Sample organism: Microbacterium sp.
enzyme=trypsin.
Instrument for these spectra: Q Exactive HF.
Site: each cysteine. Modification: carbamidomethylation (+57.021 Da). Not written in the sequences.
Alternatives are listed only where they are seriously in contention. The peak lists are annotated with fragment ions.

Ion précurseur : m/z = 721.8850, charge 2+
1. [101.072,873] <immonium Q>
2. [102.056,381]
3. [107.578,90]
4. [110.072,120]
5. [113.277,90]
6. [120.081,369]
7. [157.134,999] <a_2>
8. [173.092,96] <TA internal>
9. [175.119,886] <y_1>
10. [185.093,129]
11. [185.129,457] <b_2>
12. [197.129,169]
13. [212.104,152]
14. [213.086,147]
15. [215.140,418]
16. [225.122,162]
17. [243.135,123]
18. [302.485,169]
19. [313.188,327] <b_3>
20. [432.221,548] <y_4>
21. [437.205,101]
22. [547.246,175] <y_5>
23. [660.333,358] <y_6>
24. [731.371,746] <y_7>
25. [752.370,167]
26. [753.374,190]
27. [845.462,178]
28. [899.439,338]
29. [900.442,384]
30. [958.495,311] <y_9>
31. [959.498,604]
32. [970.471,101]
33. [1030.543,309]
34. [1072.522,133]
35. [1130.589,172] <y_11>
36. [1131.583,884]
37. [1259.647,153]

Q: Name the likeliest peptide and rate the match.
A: AIQTANIALDAADR
Assignment confidence: very strong
Other possibilities: -

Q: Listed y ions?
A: y1, y4, y5, y6, y7, y9 and y11.

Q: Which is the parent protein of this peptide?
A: 2,3-bisphosphoglycerate-dependent phosphoglycerate mutase (gpmA, A0A2T7WN47, Microbacterium testaceum), residues 62 to 75; the same sequence is also encoded elsewhere (other genes: 4).

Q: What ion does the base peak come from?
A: m/z 157.134 is assigned as a_2, that is, the first 2 residues (AI), charge 1+, minus CO.

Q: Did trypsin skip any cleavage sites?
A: Zero.